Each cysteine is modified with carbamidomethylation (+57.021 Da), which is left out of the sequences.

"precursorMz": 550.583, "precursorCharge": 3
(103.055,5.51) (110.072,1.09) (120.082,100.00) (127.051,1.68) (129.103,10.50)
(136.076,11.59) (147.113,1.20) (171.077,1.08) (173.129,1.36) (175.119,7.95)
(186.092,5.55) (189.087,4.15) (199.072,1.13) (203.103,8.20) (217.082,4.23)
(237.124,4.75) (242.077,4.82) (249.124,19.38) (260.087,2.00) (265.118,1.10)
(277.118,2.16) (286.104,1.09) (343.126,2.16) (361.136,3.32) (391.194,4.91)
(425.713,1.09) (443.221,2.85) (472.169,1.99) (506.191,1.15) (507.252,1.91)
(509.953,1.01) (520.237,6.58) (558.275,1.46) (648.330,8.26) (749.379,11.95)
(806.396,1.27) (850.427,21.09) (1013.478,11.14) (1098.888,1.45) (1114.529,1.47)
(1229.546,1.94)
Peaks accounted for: 120.082 -> imm(F) | 136.076 -> imm(Y) | 175.119 -> y1 | 189.087 -> int(DT-28) | 199.072 -> int(DT-18) | 203.103 -> int(TT) | 217.082 -> int(DT) | 237.124 -> int(TY-28) | 242.077 -> int(GSD-18) | 249.124 -> a2 | 260.087 -> int(GSD) | 265.118 -> int(TY) | 277.118 -> b2 | 361.136 -> int(GSDT) | 391.194 -> y3 | 425.713 -> y7^2 | 507.252 -> y8^2 | 520.237 -> y4 | 648.330 -> y5 | 749.379 -> y6 | 850.427 -> y7 | 1114.529 -> y9
Likeliest peptide: FEGSDTYTTKESER
Assignment confidence: near certain, 99%
Modified residues: none; Molecular formula: C69H104N18O29; Explained intensity: 81%; Observed mass: 1648.727 Da

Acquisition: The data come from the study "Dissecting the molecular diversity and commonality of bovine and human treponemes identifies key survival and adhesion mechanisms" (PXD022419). Conditions of this sample: material: cell pellet. Proteolytic enzyme: trypsin. Data were collected on Q Exactive.